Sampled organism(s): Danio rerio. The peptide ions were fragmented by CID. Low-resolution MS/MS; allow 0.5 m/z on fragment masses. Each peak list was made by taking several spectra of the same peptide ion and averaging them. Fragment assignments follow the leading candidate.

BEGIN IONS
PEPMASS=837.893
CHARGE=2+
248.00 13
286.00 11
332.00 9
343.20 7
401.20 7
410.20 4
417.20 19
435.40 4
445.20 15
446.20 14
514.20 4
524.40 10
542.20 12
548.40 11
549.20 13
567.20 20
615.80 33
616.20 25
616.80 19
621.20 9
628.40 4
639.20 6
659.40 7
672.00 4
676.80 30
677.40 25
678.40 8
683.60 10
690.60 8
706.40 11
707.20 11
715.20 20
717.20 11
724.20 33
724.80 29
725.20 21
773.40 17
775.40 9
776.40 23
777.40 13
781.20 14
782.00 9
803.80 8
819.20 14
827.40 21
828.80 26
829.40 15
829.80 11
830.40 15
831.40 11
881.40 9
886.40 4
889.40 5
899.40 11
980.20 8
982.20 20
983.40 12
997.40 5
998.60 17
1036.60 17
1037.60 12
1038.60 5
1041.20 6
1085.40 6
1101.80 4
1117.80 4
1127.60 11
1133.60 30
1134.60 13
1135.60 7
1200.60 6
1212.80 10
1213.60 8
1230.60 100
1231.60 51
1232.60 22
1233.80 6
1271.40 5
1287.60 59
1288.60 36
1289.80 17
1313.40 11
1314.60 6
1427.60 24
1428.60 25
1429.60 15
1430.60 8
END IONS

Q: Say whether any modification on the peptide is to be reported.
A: Yes. On the peptide: carbamidomethylation on C4.

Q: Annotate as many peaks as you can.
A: 548.40: y5; 677.40: y6; 776.40: y7; 1036.60: y9; 1133.60: y10; 1230.60: y11; 615.80: y11++; 1287.60: y12; 724.20: y13++; 445.20: b5; 542.20: b6; 639.20: b7; 899.40: b9; 998.60: b10; 1127.60: b11; 1427.60: b14; 659.40: y6-H2O; 881.40: b9-H2O; 514.20: a6; 417.20: a5 or y4-NH3; 828.80: precursor-H2O++; 678.40: y6 iso1; 777.40: y7 iso1; 1037.60: y9 iso1; 1134.60: y10 iso1; 1231.60: y11 iso1; 1288.60: y12 iso1; 1428.60: b14 iso1

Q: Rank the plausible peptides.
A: GGIC(cam)GPPPYVENADTK
ID confidence: near certain
Lower-ranked matches: none found

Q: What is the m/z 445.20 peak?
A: m/z 445.20 corresponds to b5, i.e. the first 5 residues (GGICG), charge 1+.

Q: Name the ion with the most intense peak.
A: m/z 1230.60 is labelled y11, which refers to the last 11 residues (PPPYVENADTK), charge 1+.

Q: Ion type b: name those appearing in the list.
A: b5, b6, b7, b9, b10, b11 and b14.